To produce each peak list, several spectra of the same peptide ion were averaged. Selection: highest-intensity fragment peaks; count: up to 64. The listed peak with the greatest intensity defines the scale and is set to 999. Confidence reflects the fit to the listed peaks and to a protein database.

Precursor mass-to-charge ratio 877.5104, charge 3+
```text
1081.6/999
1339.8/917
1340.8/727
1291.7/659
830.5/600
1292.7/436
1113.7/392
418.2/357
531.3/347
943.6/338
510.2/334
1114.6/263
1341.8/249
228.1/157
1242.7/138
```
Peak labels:
m/z 418.2: y4
m/z 531.3: y5 +L
m/z 830.5: y7 +WL
m/z 943.6: y8 +L
m/z 1113.7: y10 +GL
m/z 1242.7: y11 +E
m/z 1339.8: y12 +P
m/z 228.1: b2 +KV
m/z 1081.6: b11
m/z 1291.7: b13 +PL
m/z 1114.6: y10 M+1
m/z 1292.7: b13 M+1
m/z 1340.8: y12 M+1
Sequences that fit:
  KVLPTAVEGGEPLPEGLLWLLLTGK [probable]
Mods: none
Elemental formula: C124H204N28O34
Theoretical neutral mass: 2629.5095 Da
Share of listed intensity explained: 92%
Bonds covered: 9 of 24

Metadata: Sample organism: Zea mays. Dissociation method: HCD. Fragment m/z values are accurate only to about 0.5.